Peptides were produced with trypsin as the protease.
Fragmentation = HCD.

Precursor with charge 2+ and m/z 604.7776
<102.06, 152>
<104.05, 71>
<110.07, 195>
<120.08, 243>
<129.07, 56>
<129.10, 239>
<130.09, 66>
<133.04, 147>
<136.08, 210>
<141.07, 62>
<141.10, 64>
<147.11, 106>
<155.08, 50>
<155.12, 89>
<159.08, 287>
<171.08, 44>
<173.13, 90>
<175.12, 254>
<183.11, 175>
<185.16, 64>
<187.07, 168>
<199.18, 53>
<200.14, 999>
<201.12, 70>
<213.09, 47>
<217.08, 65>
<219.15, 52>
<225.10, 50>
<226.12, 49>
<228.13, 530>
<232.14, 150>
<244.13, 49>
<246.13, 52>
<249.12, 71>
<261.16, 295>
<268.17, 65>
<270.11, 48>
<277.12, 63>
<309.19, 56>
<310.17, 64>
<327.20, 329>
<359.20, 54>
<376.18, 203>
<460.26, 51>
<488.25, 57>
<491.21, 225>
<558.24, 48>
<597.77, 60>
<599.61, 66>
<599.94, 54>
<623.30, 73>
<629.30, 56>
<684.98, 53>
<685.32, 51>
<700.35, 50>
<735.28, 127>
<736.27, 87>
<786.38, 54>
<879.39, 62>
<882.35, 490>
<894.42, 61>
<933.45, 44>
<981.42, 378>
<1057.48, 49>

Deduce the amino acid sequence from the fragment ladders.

The 2+ precursor at m/z 604.7776 corresponds to a neutral mass of 1207.541 Da.

Reading from the C-terminal end, the y series starts at water plus a proton (19.018):
y1 147.11: +128.09 = K
y2 261.16: +114.05 = N
y3 376.18: +115.02 = D
y4 491.21: +115.03 = perhaps D
y6 735.28: +244.07 = possibly D + E, or M(+15.99) + P
y7 882.35: +147.07 = F
y8 981.42: +99.07 = V
MH+ exceeds the last y ion by 227.13, corresponding to possibly A + R, or L/I + N, or Q + V

In the b series, reading runs from the N-terminus and begins at a proton (1.007):
b2 228.13: +227.12 = possibly A + R, or L/I + N, or Q + V
b3 327.20: +99.07 = V

Combined: (227.12 Da)VF(244.07 Da)(115.03 Da)DNK. These steps give only the mass of each gap.

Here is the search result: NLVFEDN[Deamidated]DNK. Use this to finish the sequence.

Gap 227.12 -> NL (227.127)
Gap 244.07 -> ED (244.070)
Gap 115.03 -> N[Deamidated] (115.027)
Peptide mass: 1207.536 Da (calculated).

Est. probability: 99%
Annotated peaks: immonium E = 102.06, immonium F = 120.08, y1-H2O = 129.10, y1-NH3 = 130.09, y1 = 147.11, a2 = 200.14, b2 = 228.13, y2-NH3 = 244.13, int. FE-CO = 249.12, y2 = 261.16, int. FE = 277.12, b3-H2O = 309.19, b3-NH3 = 310.17, b3 = 327.20, y3 = 376.18, y4 = 491.21, y6 = 735.28, y7 = 882.35, y8 = 981.42